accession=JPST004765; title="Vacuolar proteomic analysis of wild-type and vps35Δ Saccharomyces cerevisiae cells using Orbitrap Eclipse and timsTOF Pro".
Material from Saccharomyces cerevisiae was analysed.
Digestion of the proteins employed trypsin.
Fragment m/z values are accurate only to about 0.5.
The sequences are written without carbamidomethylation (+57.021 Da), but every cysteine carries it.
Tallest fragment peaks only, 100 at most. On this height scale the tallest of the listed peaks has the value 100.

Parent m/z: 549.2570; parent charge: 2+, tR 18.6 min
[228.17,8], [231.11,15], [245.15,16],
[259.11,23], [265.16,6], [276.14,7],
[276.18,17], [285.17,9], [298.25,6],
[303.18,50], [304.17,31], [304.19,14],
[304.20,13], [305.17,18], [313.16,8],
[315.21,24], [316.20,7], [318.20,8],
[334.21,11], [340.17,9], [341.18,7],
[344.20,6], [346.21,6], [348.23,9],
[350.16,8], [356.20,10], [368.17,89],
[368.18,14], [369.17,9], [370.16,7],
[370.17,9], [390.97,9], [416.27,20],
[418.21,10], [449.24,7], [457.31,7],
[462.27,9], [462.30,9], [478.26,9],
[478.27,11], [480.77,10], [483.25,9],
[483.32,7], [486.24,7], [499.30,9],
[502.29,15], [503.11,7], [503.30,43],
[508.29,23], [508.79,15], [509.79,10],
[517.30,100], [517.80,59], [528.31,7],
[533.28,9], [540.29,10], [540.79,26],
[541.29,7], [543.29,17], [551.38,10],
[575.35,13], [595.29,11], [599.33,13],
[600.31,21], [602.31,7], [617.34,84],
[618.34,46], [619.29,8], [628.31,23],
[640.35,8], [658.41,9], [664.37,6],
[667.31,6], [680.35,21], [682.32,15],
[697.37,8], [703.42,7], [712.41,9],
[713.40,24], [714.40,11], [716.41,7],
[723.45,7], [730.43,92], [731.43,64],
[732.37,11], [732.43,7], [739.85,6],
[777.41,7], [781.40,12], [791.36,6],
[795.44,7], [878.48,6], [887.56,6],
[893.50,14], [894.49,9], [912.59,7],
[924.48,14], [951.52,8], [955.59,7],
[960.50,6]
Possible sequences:
1) M(+15.99)GYLNSIFH	99%
Elemental formula: C50H72N12O14S | Calculated mass: 1096.5012 Da | Error: -1.6 ppm | Share of listed intensity explained: 36% | Bonds covered: 6 of 8 | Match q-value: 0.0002 | From protein: Peptidyl-prolyl cis-trans isomerase D (CPR5, P35176) | Position in protein: 77-85 | Taxon: Saccharomyces cerevisiae | Measured neutral mass: 1096.499 Da | Stretches of unproven order: M1-G2, F8-H9
Marked peaks: 303.18 -> y2 +FH; 416.27 -> y3 +I; 503.30 -> y4 +S; 617.34 -> y5 +N; 730.43 -> y6 +L; 893.50 -> y7 +Y; 368.17 -> b3 +M(+15.99)GY; 595.29 -> b5 +LN; 682.32 -> b6 +S; 795.44 -> b7 +I; 285.17 -> y2-H2O; 599.33 -> y5-H2O; 600.31 -> y5-NH3; 712.41 -> y6-H2O; 713.40 -> y6-NH3; 350.16 -> b3-H2O; 664.37 -> b6-H2O; 777.41 -> b7-H2O; 924.48 -> b8-H2O; 340.17 -> a3; 540.29 -> precursor-H2O²⁺; 714.40 -> y6-NH3 13C; 894.49 -> y7 13C